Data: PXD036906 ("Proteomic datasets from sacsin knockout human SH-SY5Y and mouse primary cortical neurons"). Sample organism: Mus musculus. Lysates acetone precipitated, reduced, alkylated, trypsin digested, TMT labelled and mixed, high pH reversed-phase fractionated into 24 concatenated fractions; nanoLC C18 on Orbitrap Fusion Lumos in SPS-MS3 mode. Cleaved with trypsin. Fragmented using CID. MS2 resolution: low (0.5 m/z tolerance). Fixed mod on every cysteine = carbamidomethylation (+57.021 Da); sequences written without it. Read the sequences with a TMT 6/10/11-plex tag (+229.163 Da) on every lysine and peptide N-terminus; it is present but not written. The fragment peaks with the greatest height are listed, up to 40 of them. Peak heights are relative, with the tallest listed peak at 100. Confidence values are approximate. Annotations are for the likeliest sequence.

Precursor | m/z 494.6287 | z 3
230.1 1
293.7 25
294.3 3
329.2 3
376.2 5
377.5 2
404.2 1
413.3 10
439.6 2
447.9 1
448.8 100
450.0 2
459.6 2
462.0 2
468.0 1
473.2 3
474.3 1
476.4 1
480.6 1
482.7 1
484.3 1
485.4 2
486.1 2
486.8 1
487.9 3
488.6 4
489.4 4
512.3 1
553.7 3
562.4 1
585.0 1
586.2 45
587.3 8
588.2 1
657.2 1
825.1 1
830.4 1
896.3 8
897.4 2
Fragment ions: 376.2 -> y1 +K, 489.4 -> y2 +L, 586.2 -> y3 +P, 293.7 -> y3++, 485.4 -> y8++, 896.3 -> b8, 448.8 -> b8++, 553.7 -> b10++ +PL, 439.6 -> b8-H2O++, 413.3 -> y6++ or b7++, 587.3 -> y3 isotope, 897.4 -> b8 isotope
Peptide: GPESGPAAPLK (prob. 0.99)
Modifications: only the fixed ones
Formula: C61[13C]8H114N14[15N]2O19
Theoretical neutral mass: 1480.8655 Da
Backbone bonds with an ion: 4 of 10
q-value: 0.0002
Protein match: SH3 and multiple ankyrin repeat domains protein 2 (Shank2, Q80Z38)
Species: Mus musculus